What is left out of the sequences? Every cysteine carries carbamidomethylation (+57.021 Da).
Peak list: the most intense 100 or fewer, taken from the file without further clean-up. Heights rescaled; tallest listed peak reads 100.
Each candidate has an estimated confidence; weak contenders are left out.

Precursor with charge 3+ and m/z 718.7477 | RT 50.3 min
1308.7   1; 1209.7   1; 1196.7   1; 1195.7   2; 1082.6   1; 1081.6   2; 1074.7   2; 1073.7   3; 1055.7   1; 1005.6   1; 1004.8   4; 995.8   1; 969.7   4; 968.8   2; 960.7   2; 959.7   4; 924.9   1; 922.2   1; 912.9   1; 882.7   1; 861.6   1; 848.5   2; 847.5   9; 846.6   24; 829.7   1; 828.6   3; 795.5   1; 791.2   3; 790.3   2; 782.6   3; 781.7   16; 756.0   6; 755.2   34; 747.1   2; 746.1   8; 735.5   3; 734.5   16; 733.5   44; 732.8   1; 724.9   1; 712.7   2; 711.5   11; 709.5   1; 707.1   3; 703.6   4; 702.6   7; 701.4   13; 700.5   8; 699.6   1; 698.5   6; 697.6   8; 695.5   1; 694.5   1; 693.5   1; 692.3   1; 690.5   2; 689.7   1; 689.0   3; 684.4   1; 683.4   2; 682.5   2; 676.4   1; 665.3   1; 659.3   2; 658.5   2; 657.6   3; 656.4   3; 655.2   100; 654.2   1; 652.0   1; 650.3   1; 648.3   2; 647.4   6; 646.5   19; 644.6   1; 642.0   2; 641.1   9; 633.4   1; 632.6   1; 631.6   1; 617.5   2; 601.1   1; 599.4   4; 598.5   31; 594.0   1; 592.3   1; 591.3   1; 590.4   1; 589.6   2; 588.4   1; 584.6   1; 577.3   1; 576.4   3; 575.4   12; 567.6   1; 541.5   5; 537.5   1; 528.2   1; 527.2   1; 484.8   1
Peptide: ALQELRQELNILSAPFLAK (near certain, 99%)
Modified residues: none
Chemical formula: C98H164N26O28
Precursor mass error: +0.2 ppm
Backbone bonds with an ion: 7 of 18
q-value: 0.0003
From protein: Alpha-hemoglobin-stabilizing protein (AHSP, F6RTV5)
Residues: 66-84
Protein's organism: Equus caballus
Order not fixed by the main ion series: A1-L9, P15-A18
Ions assigned: 655.2 = b11++, 733.5 = y7, 755.2 = b13++, 598.5 = b10++, 846.6 = y8, 646.5 = y6, 781.7 = b14-H2O++, 734.5 = y7 isotope, 575.4 = y5, 711.5 = b6 or b12++, 847.5 = y8 isotope, 746.1 = b13-H2O++, 647.4 = y6 isotope, 541.5 = b9++, 1004.8 = b18++, 959.7 = y9, 576.4 = y5 isotope, 1073.7 = y10, 828.6 = y8-H2O, 1195.7 = b10, 1081.6 = b9, 960.7 = y9 isotope, 1074.7 = y10 isotope, 829.7 = y8-H2O isotope, 1196.7 = b10 isotope, 1082.6 = b9 isotope

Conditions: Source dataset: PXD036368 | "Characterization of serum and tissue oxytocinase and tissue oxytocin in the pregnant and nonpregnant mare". Taxon: Equus caballus. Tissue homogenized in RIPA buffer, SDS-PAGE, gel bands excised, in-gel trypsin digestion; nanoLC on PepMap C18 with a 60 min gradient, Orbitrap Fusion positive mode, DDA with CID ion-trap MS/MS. The protease used was trypsin. Measurements were performed with Orbitrap Fusion as the instrument. Fragment m/z values are accurate only to about 0.5.